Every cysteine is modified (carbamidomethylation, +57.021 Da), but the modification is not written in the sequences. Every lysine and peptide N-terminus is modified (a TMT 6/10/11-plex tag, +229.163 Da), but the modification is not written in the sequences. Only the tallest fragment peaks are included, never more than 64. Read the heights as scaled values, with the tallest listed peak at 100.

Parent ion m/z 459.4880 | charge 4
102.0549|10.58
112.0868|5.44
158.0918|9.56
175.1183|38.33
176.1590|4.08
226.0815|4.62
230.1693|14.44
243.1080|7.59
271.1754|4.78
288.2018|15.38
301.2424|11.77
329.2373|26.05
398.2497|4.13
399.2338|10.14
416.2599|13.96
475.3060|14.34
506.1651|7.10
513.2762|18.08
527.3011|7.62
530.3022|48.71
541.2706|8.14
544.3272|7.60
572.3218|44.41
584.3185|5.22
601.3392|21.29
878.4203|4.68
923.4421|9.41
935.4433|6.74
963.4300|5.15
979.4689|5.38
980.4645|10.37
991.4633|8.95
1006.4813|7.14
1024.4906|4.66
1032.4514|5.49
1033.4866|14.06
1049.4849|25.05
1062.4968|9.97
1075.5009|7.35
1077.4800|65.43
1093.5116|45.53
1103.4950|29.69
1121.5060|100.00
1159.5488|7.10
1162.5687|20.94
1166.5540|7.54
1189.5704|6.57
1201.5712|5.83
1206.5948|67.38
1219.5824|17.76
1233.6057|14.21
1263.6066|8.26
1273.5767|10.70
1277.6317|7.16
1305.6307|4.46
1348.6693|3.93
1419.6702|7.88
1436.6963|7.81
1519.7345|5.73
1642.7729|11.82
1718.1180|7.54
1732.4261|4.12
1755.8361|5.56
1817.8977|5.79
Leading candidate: none found
Precursor neutral mass: 1833.923 Da

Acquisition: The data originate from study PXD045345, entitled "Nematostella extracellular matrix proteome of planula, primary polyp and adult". The sample was sourced from Nematostella vectensis. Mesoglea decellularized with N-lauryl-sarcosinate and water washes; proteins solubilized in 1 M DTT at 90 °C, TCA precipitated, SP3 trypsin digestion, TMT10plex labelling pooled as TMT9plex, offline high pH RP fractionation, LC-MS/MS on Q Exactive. The sample: material: decellularized mesoglea (extracellular matrix). Protein digestion was performed with trypsin. Instrument of acquisition: Q Exactive.